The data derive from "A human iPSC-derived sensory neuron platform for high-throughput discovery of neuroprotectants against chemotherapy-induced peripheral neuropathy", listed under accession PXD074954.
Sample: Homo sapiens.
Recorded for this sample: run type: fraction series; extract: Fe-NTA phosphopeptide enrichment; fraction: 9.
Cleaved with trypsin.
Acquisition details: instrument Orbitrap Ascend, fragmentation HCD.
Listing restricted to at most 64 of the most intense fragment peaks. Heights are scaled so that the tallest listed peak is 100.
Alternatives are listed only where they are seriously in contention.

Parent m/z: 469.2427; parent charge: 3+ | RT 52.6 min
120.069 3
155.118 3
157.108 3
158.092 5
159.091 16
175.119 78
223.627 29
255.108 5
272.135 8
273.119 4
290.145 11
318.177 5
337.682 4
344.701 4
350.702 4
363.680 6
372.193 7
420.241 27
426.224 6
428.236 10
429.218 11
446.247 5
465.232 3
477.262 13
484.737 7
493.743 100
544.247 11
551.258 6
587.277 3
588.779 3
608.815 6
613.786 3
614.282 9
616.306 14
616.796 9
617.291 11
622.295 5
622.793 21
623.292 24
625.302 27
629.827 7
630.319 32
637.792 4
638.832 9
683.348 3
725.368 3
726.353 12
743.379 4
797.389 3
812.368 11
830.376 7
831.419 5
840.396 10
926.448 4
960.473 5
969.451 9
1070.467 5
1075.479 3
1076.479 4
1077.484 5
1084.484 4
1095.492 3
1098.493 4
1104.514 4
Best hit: [TMTpro]-DGWS[Dehydrated]LDRDR (90%)
PTMs: a TMTpro tag on the N-terminus and dehydration on S4; Formula: C54[13C]7H93N17[15N]2O19; Precursor mass error: -0.6 ppm; Intensity explained: 58%; Organism: Homo sapiens; Observed mass: 1404.706 Da; Order not shown by the fragments: L5-D6
Fragment annotation: y(1)-H2O at 157.11 | y(1)-NH3 at 158.09 | W immonium at 159.09 | y(1) at 175.12 | y(3) 2+ at 223.63 | y(2)-H2O at 272.14 | y(2)-NH3 at 273.12 | y(2) at 290.15 | y(5) 2+ at 337.68 | y(6)-NH3 2+ at 363.68 | y(6) 2+ at 372.19 | b(1) at 420.24 | y(3)-H2O at 428.24 | y(3)-NH3 at 429.22 | y(3) at 446.25 | y(7) 2+ at 465.23 | b(2) at 477.26 | y(8)-H2O 2+ at 484.74 | y(8) 2+ at 493.74 | y(4)-NH3 at 544.25 | b(8) 2+ at 616.31 | y(6)-H2O at 725.37 | y(6)-NH3 at 726.35 | y(6) at 743.38 | b(6) at 960.47 | y(8)-NH3 at 969.45